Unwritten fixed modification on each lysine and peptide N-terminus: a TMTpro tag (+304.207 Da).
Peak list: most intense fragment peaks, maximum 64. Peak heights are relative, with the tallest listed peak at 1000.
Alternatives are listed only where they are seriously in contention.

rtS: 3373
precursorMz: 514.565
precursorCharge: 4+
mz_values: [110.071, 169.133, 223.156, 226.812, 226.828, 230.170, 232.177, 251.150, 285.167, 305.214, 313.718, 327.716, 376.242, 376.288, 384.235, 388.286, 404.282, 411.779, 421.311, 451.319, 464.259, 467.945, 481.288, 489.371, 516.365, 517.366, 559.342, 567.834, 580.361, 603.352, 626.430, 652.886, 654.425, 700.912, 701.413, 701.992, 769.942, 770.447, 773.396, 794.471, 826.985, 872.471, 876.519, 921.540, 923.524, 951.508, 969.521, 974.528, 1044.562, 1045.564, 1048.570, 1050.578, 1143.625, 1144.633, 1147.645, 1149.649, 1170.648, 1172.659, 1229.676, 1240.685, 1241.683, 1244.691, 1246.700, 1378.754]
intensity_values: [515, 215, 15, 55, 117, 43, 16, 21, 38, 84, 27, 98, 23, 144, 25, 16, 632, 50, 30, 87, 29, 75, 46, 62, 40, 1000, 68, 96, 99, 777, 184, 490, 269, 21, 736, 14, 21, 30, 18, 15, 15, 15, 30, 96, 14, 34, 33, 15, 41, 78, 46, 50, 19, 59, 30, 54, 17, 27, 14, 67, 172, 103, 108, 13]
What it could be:
* VLHPVAGRPMIEK | 0.99
PTMs: only the fixed ones | Matched intensity: 76% | Bonds covered: 9 of 12 | From protein: Bifunctional protein GlmU (glmU, Q6MHV9) | Protein positions: 21-33 | Taxon: Bdellovibrio bacteriovorus | Measured neutral mass: 2054.231 Da
Matched peaks: y1 451.319, y2 580.361, y5 921.540, y7^2 567.834, y8^2 603.352, y9^2 652.886, y10^2 701.413, y10^3 467.945, y11^2 769.942, b1 404.282, b2 517.366, b3 654.425, b3^2 327.716, b4^2 376.242, b8-NH3^2 559.342, a1 376.288, a2 489.371, a3 626.430, LH-CO internal 223.156, LH internal 251.150, AGR internal 285.167, VAGR internal 384.235, PVAGR internal 481.288, Imm-H 110.071, intact tag 305.214, y11^2+i 770.447

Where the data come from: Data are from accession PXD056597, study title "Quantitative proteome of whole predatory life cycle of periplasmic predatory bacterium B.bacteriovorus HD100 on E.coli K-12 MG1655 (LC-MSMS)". In terms of species, the sample is from Bdellovibrio bacteriovorus HD100. Conditions of this sample: strain: HD100 and K-12 MG1655; material: cell pellet; genotype: wild type; medium: Ca/HEPES buffer. The digestion used trypsin. Instrument = Orbitrap Fusion Lumos.